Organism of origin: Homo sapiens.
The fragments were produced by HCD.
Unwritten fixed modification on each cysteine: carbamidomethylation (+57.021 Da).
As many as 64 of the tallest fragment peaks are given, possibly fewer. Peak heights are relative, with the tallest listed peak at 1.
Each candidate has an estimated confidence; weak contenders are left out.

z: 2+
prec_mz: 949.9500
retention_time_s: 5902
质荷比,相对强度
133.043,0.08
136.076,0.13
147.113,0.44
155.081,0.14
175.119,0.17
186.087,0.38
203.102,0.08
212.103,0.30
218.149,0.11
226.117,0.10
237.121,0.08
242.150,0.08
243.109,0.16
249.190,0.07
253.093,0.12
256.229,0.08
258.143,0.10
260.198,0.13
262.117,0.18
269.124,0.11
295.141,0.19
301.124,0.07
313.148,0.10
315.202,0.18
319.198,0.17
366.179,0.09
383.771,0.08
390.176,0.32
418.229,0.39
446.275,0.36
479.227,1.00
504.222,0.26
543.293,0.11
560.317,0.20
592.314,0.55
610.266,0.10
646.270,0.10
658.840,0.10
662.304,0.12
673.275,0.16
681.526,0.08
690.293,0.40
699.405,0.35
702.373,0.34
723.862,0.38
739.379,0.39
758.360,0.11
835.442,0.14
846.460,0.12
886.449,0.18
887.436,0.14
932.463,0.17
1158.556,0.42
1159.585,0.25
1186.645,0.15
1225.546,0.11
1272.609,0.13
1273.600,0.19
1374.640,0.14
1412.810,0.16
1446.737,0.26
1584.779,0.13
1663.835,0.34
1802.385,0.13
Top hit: ANAGPNTNGSQFFICTAK selected as M+1 [possible]; alternatively ANAGPNTN(deam)GSQFFICTAK [unlikely]
Neutral mass: 1897.885 Da (M+1 peak)
Peak identities (first sequence): 479.227 (y4), 592.314 (y5), 147.113 (y1), 1158.556 (y10), 739.379 (y6), 186.087 (b2), 295.141 (int PNT-H2O), 886.449 (y7), 319.198 (y3), 243.109 (int NAG), 1272.609 (y11), 218.149 (y2), 269.124 (int GPN), 226.117 (int AGP), 313.148 (int PNT), 133.043 (Imm-C(cam))